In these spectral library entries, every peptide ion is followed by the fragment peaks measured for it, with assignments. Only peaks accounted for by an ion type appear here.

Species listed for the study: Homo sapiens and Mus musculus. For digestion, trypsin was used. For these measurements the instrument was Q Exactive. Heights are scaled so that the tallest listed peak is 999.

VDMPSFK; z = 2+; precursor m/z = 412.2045
<peaks>
70.066:206 = imm. P
72.081:999 = imm. V
84.081:141 = imm. K-NH3
104.053:176 = imm. M
120.081:252 = imm. F
129.102:178 = y1-H2O
130.086:50 = y1-NH3
147.113:82 = y1
187.108:128 = a2
215.102:136 = b2
294.181:78 = y2
381.212:46 = y3
478.266:225 = y4
609.305:98 = y5
724.331:50 = y6
</peaks>
Match probability: 99%

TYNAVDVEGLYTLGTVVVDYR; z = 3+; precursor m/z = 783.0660
<peaks>
175.118:102 = y1
186.087:93 = int(NA)
187.143:102 = int(TL-CO)
215.138:53 = int(TL)
237.123:645 = a2
247.107:108 = b2-H2O
265.117:279 = b2
272.159:48 = int(TLG)
285.155:69 = int(NAV)
338.181:927 = y2
379.160:184 = b3
400.181:76 = int(NAVD)
401.164:72 = int(DVEG)
450.197:238 = b4
453.208:119 = y3
531.253:52 = b5-H2O
549.265:96 = b5
552.276:198 = y4
651.344:543 = y5
664.292:81 = b6
750.412:222 = y6
763.360:58 = b7
851.461:221 = y7
890.471:174 = y8-H2O
908.481:999 = y8
949.424:116 = b9
1003.552:84 = y9-H2O
1021.564:209 = y9
1044.502:72 = b10-H2O
1062.507:105 = b10
1104.603:107 = y10-H2O
1122.614:200 = y10
1267.666:107 = y11-H2O
1285.676:98 = y11
</peaks>
Match probability: 99%

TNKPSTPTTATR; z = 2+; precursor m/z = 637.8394
<peaks>
175.119:100 = y1
216.098:120 = b2
226.155:21 = int(KP)
243.145:52 = int(NK)
326.184:64 = b3-H2O
327.164:101 = b3-NH3
344.191:54 = b3
347.205:20 = y3
365.200:19 = y7-H2O²⁺
466.244:42 = y9²⁺
530.295:166 = y10²⁺
628.835:34 = precursor-H2O²⁺
629.327:100 = b6
646.351:134 = y6
747.396:31 = y7
834.425:66 = y8
913.473:21 = y9-H2O
914.448:19 = y9-NH3
931.485:999 = y9
1059.594:21 = y10
</peaks>
Match probability: 99%

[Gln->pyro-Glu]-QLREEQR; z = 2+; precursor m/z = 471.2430
<peaks>
84.045:237 = a1
86.097:712 = imm. L/I
102.055:129 = imm. E
112.087:335 = imm. R-NH3
158.092:212 = y1-NH3
175.119:821 = y1
197.128:394 = a2
225.123:189 = b2
303.177:999 = y2
350.671:146 = y5-NH3²⁺
364.195:115 = b3-NH3
381.224:105 = b3
432.219:260 = y3
462.241:166 = precursor-H2O²⁺
462.731:181 = precursor-NH3²⁺
510.267:138 = b4
561.263:236 = y4
611.314:209 = a5
639.310:574 = b5
767.369:211 = b6
</peaks>
Match probability: 99%

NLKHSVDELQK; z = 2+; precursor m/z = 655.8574
<peaks>
101.071:107 = imm. Q
110.072:152 = imm. H
129.102:999 = y1-H2O
130.086:97 = y1-NH3
147.113:369 = y1
200.139:339 = a2
228.134:124 = b2
257.161:86 = y2-H2O
258.144:124 = y2-NH3
275.171:114 = y2
388.256:82 = y3
475.277:154 = b4-H2O
478.245:149 = y8²⁺
517.300:74 = y4
542.294:210 = y9²⁺
632.319:71 = y5
647.351:369 = precursor-NH3²⁺
818.425:269 = y7
937.469:78 = y8-H2O
955.486:548 = y8
1083.579:121 = y9
</peaks>
Match probability: 99%

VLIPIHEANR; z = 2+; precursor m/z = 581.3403
<peaks>
84.045:65 = imm. E-H2O
86.097:881 = imm. L/I
110.071:159 = imm. H
175.119:241 = y1
183.149:152 = int(IP-CO)
185.165:362 = a2
211.144:85 = int(IP)
213.159:821 = b2
313.653:326 = y5²⁺
360.198:62 = y3
370.195:66 = y6²⁺
409.716:63 = y7-H2O²⁺
418.722:686 = y7²⁺
475.263:150 = y8²⁺
489.239:115 = y4
626.299:247 = y5
739.383:65 = y6
819.414:45 = y7-NH3
836.436:999 = y7
949.519:84 = y8
</peaks>
Match probability: 99%